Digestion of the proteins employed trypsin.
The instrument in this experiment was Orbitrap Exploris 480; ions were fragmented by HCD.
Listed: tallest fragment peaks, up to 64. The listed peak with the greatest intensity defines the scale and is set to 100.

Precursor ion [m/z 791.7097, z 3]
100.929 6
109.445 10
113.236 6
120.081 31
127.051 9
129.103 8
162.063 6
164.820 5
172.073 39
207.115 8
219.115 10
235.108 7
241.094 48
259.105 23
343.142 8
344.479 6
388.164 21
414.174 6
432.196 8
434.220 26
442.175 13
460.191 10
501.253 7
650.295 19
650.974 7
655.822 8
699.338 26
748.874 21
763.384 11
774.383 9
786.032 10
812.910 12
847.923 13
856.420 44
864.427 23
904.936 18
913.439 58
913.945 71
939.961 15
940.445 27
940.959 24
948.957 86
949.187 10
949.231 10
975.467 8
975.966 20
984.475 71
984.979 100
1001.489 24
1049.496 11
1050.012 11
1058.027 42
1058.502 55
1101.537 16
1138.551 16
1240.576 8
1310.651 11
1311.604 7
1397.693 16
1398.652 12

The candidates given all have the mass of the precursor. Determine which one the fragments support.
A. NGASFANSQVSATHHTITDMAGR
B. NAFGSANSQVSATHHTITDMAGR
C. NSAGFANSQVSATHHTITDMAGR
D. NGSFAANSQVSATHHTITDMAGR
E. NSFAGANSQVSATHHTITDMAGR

Final answer: D, NGSFAANSQVSATHHTITDMAGR. Compare the matched b and y ions: 17 for A, 15 for B, 15 for C, 19 for D and 15 for E.

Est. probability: 0.99
Annotated peaks: y19^2 M+1 (984.979), y18^2 (948.957), y19^2 (984.475), y17^2 M+1 (913.945), y17^2 (913.439), b3-18 (241.094), y16^2 (856.420), y20^2 (1058.027), b2 (172.073), immonium F (120.081), y18-17^2 (940.445), y13^2 (699.338), y4 (434.220), y9 (1001.489), b3 (259.105), y8 (864.427), b4-18 (388.164), y14^2 (748.874), y19-17^2 (975.966), y6 (650.295), y17-17^2 (904.936), y21^2 (1101.537), y10 (1138.551), y18-18^2 (939.961), y15^2 (812.910), y7 (763.384), y20-17^2 (1049.496), y12 (1310.651), parent-17^3 (786.032), b5-17 (460.191), internal FA (219.115), y19-18^2 (975.467), y12^2 (655.822), internal SF-28 (207.115), internal SF (235.108), y9^2 (501.253)